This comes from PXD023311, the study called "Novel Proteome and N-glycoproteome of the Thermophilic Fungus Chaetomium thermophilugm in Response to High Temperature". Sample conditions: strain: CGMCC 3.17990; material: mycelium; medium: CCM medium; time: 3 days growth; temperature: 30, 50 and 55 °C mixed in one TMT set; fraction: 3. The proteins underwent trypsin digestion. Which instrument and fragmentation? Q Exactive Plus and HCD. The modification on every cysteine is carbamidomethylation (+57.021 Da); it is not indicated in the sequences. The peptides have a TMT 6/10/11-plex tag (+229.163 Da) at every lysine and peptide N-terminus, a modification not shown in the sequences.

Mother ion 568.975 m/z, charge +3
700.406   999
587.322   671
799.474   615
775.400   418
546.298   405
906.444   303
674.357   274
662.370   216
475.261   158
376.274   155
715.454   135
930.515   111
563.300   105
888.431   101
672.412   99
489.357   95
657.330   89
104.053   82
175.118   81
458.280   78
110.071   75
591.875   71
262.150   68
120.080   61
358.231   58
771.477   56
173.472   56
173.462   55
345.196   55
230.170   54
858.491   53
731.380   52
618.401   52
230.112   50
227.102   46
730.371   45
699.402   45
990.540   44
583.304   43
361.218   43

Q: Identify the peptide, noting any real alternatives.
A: DIELVMTQANVSR
How sure: 99%

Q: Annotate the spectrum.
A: b4 (700.406), b3 (587.322), b5 (799.474), y7 (775.400), y5 (546.298), y8 (906.444), y6 (674.357), y4 (475.261), b6 (930.515), parent-NH3^3+ (563.300), y8-H2O (888.431), a4 (672.412), y6-NH3 (657.330), immonium M (104.053), y1 (175.118), b2 (458.280), y2 (262.150), a5 (771.477), b1 (345.196), intact tag (230.170), internal-TQ (230.112), y3 (361.218)

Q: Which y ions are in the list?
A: y1, y2, y3, y4, y5, y6, y7 and y8.

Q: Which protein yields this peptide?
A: Nascent polypeptide-associated complex subunit alpha (CTHT_0014480, G0S1Q9, Chaetomium thermophilum), residues 167 to 179.

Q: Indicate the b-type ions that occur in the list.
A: b1, b2, b3, b4, b5 and b6.